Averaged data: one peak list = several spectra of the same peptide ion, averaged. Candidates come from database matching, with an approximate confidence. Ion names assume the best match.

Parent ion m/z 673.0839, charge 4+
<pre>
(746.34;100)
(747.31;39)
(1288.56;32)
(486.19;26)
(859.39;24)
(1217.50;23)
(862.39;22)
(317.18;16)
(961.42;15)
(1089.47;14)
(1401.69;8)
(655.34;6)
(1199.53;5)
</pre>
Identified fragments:
- b4+, 486.19
- b5++, 317.18
- b6+, 746.34
- b7+, 859.39
- y10+ or b11+, 1217.50
- y11+ or b12+, 1288.56
- y12+ or b13+, 1401.69
- b6+ iso1, 747.31
Rank 1: VRDDM(ox)LLAASEALAEQVTEEHFAK
P(correct): 90%
Alternatives: none found
Matched intensity: 81%

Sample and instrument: The origin of the sample is Zea mays. How were the ions fragmented? By HCD. Fragment tolerance: 0.5 m/z.